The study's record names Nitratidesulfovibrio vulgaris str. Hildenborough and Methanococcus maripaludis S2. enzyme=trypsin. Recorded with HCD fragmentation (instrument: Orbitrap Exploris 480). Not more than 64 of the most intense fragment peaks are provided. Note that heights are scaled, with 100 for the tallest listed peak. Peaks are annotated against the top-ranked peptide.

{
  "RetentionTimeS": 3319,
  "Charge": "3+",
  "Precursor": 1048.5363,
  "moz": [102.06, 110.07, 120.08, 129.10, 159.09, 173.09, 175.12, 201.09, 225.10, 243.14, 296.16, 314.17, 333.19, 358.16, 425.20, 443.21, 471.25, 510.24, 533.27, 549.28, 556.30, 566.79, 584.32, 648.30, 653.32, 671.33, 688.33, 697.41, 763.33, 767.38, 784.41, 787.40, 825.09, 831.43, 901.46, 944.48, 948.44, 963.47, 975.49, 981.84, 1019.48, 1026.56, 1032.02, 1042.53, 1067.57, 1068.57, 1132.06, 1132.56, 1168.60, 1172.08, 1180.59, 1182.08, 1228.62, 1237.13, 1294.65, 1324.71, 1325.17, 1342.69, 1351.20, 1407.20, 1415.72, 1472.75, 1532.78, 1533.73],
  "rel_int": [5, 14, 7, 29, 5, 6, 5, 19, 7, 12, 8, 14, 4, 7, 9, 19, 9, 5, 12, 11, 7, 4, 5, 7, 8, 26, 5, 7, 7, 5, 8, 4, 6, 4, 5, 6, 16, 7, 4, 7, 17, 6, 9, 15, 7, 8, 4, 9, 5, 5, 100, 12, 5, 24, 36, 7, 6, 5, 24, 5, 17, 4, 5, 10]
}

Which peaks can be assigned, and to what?
175.12 y(1)+
333.19 y(3)+
533.27 y(5)+
648.30 y(6)+
763.33 y(7)+
948.44 y(9)+
1019.48 y(10)+
510.24 y(10)++
1132.56 y(11)+
566.79 y(11)++
688.33 y(13)++
975.49 y(18)++
1032.02 y(19)++
1132.06 y(21)++
1180.59 y(22)++
1237.13 y(23)++
1294.65 y(24)++
1351.20 y(25)++
1415.72 y(26)++
981.84 y(27)+++
201.09 b(2)+
314.17 b(3)+
443.21 b(4)+
556.30 b(5)+
671.33 b(6)+
784.41 b(7)+
1172.08 y(22)-NH3++
1228.62 y(23)-NH3++
1342.69 y(25)-NH3++
1407.20 y(26)-NH3++
296.16 b(3)-H2O+
425.20 b(4)-H2O+
653.32 b(6)-H2O+
102.06 a(1)+
173.09 a(2)+
1042.53 parent-H2O+++
243.14 internal LE
358.16 internal ELD
471.25 internal LELD
120.08 immonium F
159.09 immonium W

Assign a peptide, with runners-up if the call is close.
* EALELDIPAELRAAFEGWLAGKDDAEASR, probability 0.99